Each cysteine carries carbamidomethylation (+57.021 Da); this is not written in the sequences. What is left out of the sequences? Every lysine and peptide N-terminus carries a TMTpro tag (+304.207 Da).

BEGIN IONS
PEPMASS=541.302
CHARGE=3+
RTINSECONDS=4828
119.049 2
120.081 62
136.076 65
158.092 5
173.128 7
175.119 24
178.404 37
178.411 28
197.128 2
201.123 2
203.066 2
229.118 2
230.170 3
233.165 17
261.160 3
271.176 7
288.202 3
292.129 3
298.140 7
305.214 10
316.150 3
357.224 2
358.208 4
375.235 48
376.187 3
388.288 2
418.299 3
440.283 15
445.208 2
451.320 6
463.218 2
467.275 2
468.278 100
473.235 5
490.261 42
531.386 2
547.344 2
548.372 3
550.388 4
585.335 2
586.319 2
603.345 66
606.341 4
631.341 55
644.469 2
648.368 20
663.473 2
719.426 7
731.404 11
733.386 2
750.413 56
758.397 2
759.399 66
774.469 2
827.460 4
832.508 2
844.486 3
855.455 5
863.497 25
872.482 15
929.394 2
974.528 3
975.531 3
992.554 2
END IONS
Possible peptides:
* YYQLFLDSLR (prob. 0.99)
Mods: only the fixed ones | Calculated mass: 1620.8836 Da | Matched intensity: 84% | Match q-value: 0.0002 | Protein: KIF-binding protein (KIFBP, Q96EK5) | Position in protein: 516-525 | Measured neutral mass: 1620.884 Da | Order taken from the database: none
What each peak is: 175.119: y1, 288.202: y2, 375.235: y3, 490.261: y4, 603.345: y5, 750.413: y6, 863.497: y7, 468.278: b1, 631.341: b2, 759.399: b3, 872.482: b4, 158.092: y1-NH3, 271.176: y2-NH3, 357.224: y3-H2O, 358.208: y3-NH3, 473.235: y4-NH3, 585.335: y5-H2O, 586.319: y5-NH3, 733.386: y6-NH3, 974.528: y8-NH3, 855.455: b4-NH3, 440.283: a1, 731.404: a3, 844.486: a4, 173.128: SL-CO internal, 201.123: SL internal, 203.066: DS internal, 229.118: LD internal, 233.165: LF-CO internal, 261.160: LF internal, 292.129: YQ internal, 298.140: LDS-H2O internal, 316.150: LDS internal, 376.187: FLD internal, 463.218: FLDS internal, 120.081: imm. F, 136.076: imm. Y, 305.214: cleaved tag, 975.531: y8-NH3 M+1

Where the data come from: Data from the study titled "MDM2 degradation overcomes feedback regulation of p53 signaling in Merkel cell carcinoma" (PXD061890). The sample analysed here came from Homo sapiens. For digestion, trypsin was used. Note that the data were acquired on Orbitrap Fusion Lumos with HCD fragmentation.